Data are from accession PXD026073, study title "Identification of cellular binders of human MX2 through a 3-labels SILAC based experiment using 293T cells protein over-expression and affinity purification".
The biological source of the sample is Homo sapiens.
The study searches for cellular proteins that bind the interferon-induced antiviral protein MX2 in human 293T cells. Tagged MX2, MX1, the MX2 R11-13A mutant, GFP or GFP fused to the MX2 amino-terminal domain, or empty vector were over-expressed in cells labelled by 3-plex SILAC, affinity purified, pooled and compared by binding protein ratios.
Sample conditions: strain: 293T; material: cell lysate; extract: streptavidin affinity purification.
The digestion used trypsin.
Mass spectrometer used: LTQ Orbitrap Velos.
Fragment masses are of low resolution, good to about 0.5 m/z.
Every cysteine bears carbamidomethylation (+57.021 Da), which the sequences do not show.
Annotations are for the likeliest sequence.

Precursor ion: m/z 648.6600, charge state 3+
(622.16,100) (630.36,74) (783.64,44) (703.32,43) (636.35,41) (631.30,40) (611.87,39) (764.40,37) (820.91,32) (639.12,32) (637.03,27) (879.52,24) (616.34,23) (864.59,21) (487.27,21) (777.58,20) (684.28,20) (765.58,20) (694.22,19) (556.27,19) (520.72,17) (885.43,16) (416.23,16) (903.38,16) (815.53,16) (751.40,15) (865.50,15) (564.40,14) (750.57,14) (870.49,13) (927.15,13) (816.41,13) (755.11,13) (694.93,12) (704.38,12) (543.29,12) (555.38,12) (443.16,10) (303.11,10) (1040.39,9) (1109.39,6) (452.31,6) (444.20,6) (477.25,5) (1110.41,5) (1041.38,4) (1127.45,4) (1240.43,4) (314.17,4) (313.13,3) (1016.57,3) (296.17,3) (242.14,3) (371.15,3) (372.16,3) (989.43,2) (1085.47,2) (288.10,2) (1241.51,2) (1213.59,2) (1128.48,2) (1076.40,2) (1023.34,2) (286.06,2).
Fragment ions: 296.17 = b3-H2O+; 303.11 = y2+; 314.17 = b3+; 416.23 = y3+; 443.16 = b4+; 452.31 = y8++; 487.27 = y4+; 520.72 = b9++; 555.38 = b10-H2O++; 556.27 = b5+; 564.40 = b10++; 611.87 = b11-H2O++; 616.34 = y5+; 630.36 = y11++; 684.28 = b6+; 694.22 = y12++; 703.32 = y6+; 704.38 = y6+ M+1; 751.40 = y13++; 764.40 = b14++; 815.53 = y14++; 816.41 = y7+; 820.91 = b15++; 870.49 = y15-H2O++; 879.52 = y15++; 885.43 = b16++ or y8-H2O+; 903.38 = y8+; 1016.57 = y9+; 1040.39 = b9+; 1041.38 = b9+ M+1; 1127.45 = b10+; 1128.48 = b10+ M+1
Suggested sequence: GQQEIQDQLSLSEALQR isolated at M+1, strong, 90%
Calculated monoisotopic mass: 1941.9756 Da
Source protein: Interferon-induced GTP-binding protein Mx1 (MX1, P20591)
Residues: 282-298
Neutral mass: 1942.958 Da (M+1 peak)